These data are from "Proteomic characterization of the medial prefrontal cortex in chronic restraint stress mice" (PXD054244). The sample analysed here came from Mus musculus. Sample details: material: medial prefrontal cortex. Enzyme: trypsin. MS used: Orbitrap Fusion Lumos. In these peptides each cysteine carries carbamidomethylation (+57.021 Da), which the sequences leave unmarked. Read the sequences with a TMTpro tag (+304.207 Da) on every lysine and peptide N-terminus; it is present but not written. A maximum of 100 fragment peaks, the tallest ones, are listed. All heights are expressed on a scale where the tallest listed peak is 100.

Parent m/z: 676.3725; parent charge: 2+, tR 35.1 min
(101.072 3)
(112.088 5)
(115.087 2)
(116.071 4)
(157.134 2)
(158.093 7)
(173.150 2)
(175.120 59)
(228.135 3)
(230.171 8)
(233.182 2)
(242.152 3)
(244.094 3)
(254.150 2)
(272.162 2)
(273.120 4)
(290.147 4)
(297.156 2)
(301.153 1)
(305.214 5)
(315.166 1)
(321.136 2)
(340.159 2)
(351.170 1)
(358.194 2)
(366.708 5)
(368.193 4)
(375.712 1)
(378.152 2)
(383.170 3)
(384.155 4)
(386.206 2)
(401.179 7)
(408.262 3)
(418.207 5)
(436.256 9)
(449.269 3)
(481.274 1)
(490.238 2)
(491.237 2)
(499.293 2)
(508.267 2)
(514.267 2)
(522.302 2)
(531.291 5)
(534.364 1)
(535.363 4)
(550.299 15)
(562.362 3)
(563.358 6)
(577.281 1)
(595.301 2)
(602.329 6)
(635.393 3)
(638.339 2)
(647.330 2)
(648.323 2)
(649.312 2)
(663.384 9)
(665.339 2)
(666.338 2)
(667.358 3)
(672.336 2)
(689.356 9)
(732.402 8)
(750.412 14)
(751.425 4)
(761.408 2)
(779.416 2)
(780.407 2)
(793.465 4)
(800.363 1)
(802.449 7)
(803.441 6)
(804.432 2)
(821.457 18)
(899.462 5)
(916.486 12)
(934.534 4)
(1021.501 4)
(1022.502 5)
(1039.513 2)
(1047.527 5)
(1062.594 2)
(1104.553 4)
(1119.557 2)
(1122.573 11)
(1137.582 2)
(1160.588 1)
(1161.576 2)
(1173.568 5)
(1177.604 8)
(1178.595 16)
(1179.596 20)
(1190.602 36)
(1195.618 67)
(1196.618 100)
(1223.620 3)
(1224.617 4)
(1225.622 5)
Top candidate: MNLSAIQDR
Posterior probability: 0.99
Modified residues: only the fixed ones
Elemental formula: C50[13C]7H99N15[15N]2O18S
Monoisotopic mass: 1350.7250 Da
Share of listed intensity explained: 38%
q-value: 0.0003
Observed mass: 1350.730 Da
Peak annotations: 101.07 is Q immonium | 112.09 is R-NH3 immonium | 158.09 is y1-NH3 | 175.12 is y1 | 254.15 is int(LSA-H2O) | 272.16 is int(LSA) | 273.12 is y2-NH3 | 290.15 is y2 | 297.16 is int(NLS-H2O) | 305.21 is cleaved tag | 315.17 is int(NLS) | 386.21 is int(NLSA) | 401.18 is y3-NH3 | 408.26 is a1 | 418.21 is y3 | 436.26 is b1 | 514.27 is y4-NH3 | 522.30 is a2 | 531.29 is y4 | 550.30 is b2 | 602.33 is y5 | 635.39 is a3 | 663.38 is b3 | 667.36 is precursor-H2O++ | 672.34 is y6-NH3 | 689.36 is y6 | 732.40 is b4-H2O | 750.41 is b4 | 802.45 is y7 | 803.44 is b5-H2O | 804.43 is b5-NH3 | 821.46 is b5 | 899.46 is y8-NH3 | 916.49 is y8 | 934.53 is b6 | 1062.59 is b7 | 1160.59 is b8-NH3